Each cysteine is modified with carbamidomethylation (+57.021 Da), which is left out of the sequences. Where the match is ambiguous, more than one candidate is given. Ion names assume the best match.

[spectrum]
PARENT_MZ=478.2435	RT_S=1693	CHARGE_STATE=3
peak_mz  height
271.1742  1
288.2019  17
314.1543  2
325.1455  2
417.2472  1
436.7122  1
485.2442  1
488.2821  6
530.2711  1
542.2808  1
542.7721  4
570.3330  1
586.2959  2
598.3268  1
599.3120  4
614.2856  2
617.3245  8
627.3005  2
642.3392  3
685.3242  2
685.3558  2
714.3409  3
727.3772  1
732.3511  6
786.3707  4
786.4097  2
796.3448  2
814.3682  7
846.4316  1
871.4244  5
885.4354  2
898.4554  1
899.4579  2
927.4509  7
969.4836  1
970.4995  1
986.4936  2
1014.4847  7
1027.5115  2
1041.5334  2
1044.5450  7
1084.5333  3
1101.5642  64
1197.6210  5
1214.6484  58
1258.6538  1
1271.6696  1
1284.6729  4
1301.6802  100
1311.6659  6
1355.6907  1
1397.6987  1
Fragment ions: y2 +IR 288.2019, y3 +E 417.2472, y4 +A 488.2821, y5 +E 617.3245, y6 +D 732.3511, y9 +GVR 1044.5450, y10 +G 1101.5642, y11 +L 1214.6484, y12 +S 1301.6802, y2-NH3 271.1742, y5-H2O 599.3120, y6-H2O 714.3409, y7-NH3 871.4244, y8-NH3 970.4995, y9-NH3 1027.5115, y10-NH3 1084.5333, y10-H2O 2+ 542.2808, y10-NH3 2+ 542.7721, y11-NH3 1197.6210, y12-H2O 2+ 642.3392, b3-H2O 314.1543
Ranking:
1) MSLGGVRDEAEIR (99%)
Formula: C58H101N19O21S | Calculated monoisotopic mass: 1431.7140 Da | Error: -3.7 ppm | Matched intensity: 80% | Protein: Lon protease (lon, B8GX12) | Position in protein: 376-388 | Protein's organism: Caulobacter vibrioides | Neutral mass: 1431.709 Da | Stretches of unproven order: G5-R7, I12-R13

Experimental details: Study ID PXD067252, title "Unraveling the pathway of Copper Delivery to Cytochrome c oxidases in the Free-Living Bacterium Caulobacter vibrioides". The sample under study is from Caulobacter vibrioides NA1000. Recorded for this sample: strain: NA1000; material: whole cells. Proteins were subjected to digestion with trypsin. MS instrument: timsTOF Pro.